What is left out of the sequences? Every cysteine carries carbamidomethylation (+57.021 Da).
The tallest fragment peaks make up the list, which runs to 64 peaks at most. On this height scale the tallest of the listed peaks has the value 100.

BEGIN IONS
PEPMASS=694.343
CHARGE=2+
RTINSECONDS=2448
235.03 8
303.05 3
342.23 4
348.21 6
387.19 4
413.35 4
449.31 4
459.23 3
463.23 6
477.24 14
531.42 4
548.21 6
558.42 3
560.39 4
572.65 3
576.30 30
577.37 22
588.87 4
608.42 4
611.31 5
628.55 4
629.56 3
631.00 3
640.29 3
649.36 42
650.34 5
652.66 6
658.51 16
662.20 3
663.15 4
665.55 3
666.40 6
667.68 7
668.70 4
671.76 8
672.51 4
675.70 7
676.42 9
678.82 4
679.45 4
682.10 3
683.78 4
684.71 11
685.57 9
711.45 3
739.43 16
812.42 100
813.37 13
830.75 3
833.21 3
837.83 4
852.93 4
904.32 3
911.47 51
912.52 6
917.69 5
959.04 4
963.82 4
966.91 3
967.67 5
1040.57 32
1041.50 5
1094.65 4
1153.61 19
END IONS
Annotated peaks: y5 = 649.36, y6 +Y = 812.42, y7 +V = 911.47, y8 +Q[Deamidated] = 1040.57, y9 +L = 1153.61, b3 +YAL = 348.21, b4 +Q[Deamidated] = 477.24, b5 +V = 576.30, b6 +Y = 739.43, b9 +PEE = 1094.65, b4-H2O = 459.23, a4 = 449.31, y5 iso1 = 650.34, y6 iso1 = 813.37, y7 iso1 = 912.52, y8 iso1 = 1041.50
Candidate: YALQ[Deamidated]VYPEEFK (secure, 99%)
Molecular formula: C67H94N12O20
Calculated mass: 1386.6707 Da
Intensity explained: 58%
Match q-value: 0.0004
Protein match: Uncharacterized lipoprotein YcdA (ycdA, O34538)
Location: 302-312
Protein's organism: Bacillus subtilis
Order not fixed by the main ion series: Y1-A2, P7-E9, F10-K11

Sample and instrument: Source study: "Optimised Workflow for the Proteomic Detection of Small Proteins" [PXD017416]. Biological source: Bacillus subtilis subsp. subtilis str. 168. Sample details: strain: 168 trp+; material: cells (intracellular proteins); extract: Lys-C digest; method: LTQ Orbitrap Elite, CID. The method of fragmentation was CID. Fragment masses are of low resolution, good to about 0.5 m/z.